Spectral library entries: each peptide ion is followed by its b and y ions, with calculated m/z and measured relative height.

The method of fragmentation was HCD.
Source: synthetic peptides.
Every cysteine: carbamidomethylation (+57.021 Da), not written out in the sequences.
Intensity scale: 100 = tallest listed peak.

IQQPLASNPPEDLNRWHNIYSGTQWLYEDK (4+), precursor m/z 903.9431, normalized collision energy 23
147.113	1	y1
242.150	55	b2
262.140	2	y2
370.208	35	b3
391.182	2	y3
554.246	4	y4
580.345	1	b5
651.382	2	b6
667.330	2	y5
704.352	1	b18^3+
737.352	1	y17^3+
738.414	1	b7
742.047	1	b19^3+
844.419	3	b22^3+
852.457	2	b8
853.409	4	y6
888.754	1	y21^3+
921.105	12	y22^3+
959.119	3	y23^3+
981.468	2	y7
988.130	4	y24^3+
1011.809	3	y25^3+
1049.504	2	y26^3+
1056.025	1	b18^2+
1081.855	41	y27^3+
1082.515	100	y8
1124.541	8	y28^3+
1139.537	2	y9
1226.569	3	y10
1332.628	2	y21^2+
1381.154	8	y22^2+
1389.632	3	y11

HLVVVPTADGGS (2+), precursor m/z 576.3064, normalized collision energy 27
106.050	8	y1
163.071	7	y2
220.093	4	y3
251.150	17	b2
323.208	3	b6^2+
335.120	8	y4
350.219	12	b3
373.732	5	b7^2+
406.157	5	y5
409.250	2	b8^2+
449.287	32	b4
466.764	4	b9^2+
495.274	6	b10^2+
507.205	1	y6
523.785	4	b11^2+
548.355	100	b5
604.257	40	y7
645.408	2	b6
703.326	5	y8
746.456	15	b7
817.493	13	b8
932.520	16	b9
989.541	12	b10
1046.563	3	b11

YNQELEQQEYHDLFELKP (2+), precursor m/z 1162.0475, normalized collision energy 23
244.166	35	y2
278.114	3	b2
357.250	14	y3
406.172	5	b3
486.292	12	y4
535.215	12	b4
633.361	10	y5
648.299	8	b5
746.445	9	y6
777.341	9	b6
845.871	8	b13^2+
861.472	8	y7
894.944	5	y14^2+
905.400	8	b7
919.405	8	b14^2+
959.465	6	y15^2+
983.926	68	b15^2+
998.531	10	y8
1023.494	10	y16^2+
1033.458	7	b8
1040.468	94	b16^2+
1080.516	3	y17^2+
1104.516	100	b17^2+
1290.636	6	y10
1325.564	4	b10
1418.695	8	y11
1462.623	7	b11
1546.754	11	y12
1577.650	9	b12
1675.796	8	y13
1690.734	11	b13
1788.880	4	y14
1837.803	16	b14
1966.845	17	b15

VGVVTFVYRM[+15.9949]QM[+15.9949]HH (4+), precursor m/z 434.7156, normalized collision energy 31
156.077	100	y1
157.097	19	b2
256.166	55	b3
293.136	4	y2
355.234	17	b4
378.504	2	y8^3+
436.187	2	y6^2+
456.282	3	b5
517.718	22	y7^2+
567.253	22	y8^2+
603.350	2	b6
640.787	15	y9^2+
691.311	19	y10^2+
740.845	9	y11^2+

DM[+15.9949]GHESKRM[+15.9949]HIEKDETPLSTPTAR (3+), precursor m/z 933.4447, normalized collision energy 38
175.119	21	y1
246.156	3	y2
263.070	3	b2
401.163	2	b7^2+
444.257	19	y4
457.150	4	b4
472.264	2	y9^2+
545.304	8	y5
586.193	4	b5
632.336	22	y6
658.346	5	y12^2+
745.420	11	y7
842.473	100	y8
943.521	21	y9
1072.563	22	y10
1171.592	2	y20^2+
1187.590	17	y11
1315.685	6	y12
1444.728	5	y13
1557.812	2	y14

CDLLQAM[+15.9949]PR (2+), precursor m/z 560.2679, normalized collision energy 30
175.119	7	y1
272.172	20	y2
276.065	100	b2
389.149	100	b3
419.207	13	y3
490.244	46	y4
502.233	8	b4
618.303	85	y5
630.292	1	b5
731.387	63	y6
844.471	27	y7
959.498	7	y8

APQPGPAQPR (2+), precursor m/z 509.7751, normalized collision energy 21
169.097	6	b2
272.172	10	y2
284.664	1	y5^2+
297.156	22	b3
313.174	4	y6^2+
361.701	10	y7^2+
394.208	2	b4
400.230	3	y3
425.730	22	y8^2+
451.230	4	b5
471.267	1	y4
474.257	24	y9^2+
568.320	4	y5
619.320	1	b7
625.342	6	y6
722.394	100	y7
747.378	2	b8
850.453	11	y8

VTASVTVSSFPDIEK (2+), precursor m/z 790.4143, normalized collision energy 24
147.113	4	y1
201.123	14	b2
272.160	3	b3
276.155	8	y2
359.193	21	b4
389.239	3	y3
458.261	17	b5
504.266	2	y4
559.309	10	b6
561.787	1	y10^2+
601.319	36	y5
611.322	2	y11^2+
654.838	1	y12^2+
658.377	6	b7
690.356	3	y13^2+
740.880	2	y14^2+
745.409	3	b8
748.388	20	y6
832.441	1	b9
835.420	30	y7
922.452	94	y8
979.509	1	b10
1021.520	37	y9
1076.562	1	b11
1122.568	100	y10
1191.589	1	b12
1221.636	16	y11
1304.673	1	b13
1308.668	14	y12
1379.705	13	y13
1433.716	1	b14
1480.753	1	y14

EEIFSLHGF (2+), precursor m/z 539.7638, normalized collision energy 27
166.086	4	y1
223.108	3	y2
259.092	39	b2
360.167	32	y3
372.177	6	b3
410.721	9	y7^2+
473.251	14	y4
519.245	1	b4
560.283	80	y5
707.351	100	y6
820.435	36	y7
913.441	1	b8
949.478	3	y8

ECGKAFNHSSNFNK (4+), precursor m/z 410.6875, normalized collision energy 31
131.081	6	y2^2+
147.113	100	y1
204.616	11	y3^2+
261.156	89	y2
408.224	36	y3
417.199	48	y7^2+
450.890	44	y12^3+
474.220	33	y8^2+
504.233	27	y13^3+
522.267	29	y4
547.754	29	y9^2+
583.273	55	y10^2+
609.299	40	y5
696.331	62	y6
833.390	8	y7

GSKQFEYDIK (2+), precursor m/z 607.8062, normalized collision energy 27
145.061	2	b2
147.113	36	y1
260.197	100	y2
273.156	14	b3
375.224	10	y3
401.214	24	b4
478.211	4	b8^2+
535.779	42	y8^2+
538.287	18	y4
548.283	8	b5
579.295	35	y9^2+
667.330	15	y5
677.325	10	b6
814.398	56	y6
840.389	5	b7
942.457	55	y7
955.416	63	b8
1068.500	15	b9
1070.552	5	y8

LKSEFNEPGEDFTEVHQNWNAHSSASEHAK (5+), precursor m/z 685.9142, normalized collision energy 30
147.113	42	y1
218.150	35	y2
242.186	28	b2
355.209	34	y3
424.711	12	b7^2+
458.261	15	b4
477.225	38	y9^2+
512.744	13	y10^2+
568.593	27	y15^3+
571.283	14	y5
601.615	8	y16^3+
605.329	30	b5
642.321	21	y6
662.805	21	y12^2+
663.306	10	b17^3+
678.312	52	y18^3+
697.317	18	b12^2+
719.372	58	b6
719.827	27	y13^2+
727.335	48	y19^3+
763.347	22	b19^3+
765.677	70	y20^3+
783.856	32	y14^2+
808.691	28	y21^3+
816.385	80	y8
827.699	77	y22^3+
848.415	95	b7
852.385	84	y15^2+
860.050	100	y23^3+
901.919	27	y16^2+
953.444	15	y9
1016.965	25	y18^2+
1090.499	19	y19^2+

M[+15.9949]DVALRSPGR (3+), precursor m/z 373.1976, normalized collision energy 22
165.100	1	y3^2+
175.119	5	y1
208.616	1	y4^2+
232.140	1	y2
263.070	7	b2
286.667	11	y5^2+
329.193	6	y3
343.209	29	y6^2+
362.138	5	b3
378.727	100	y7^2+
416.225	4	y4
428.262	52	y8^2+
433.175	1	b4
485.775	54	y9^2+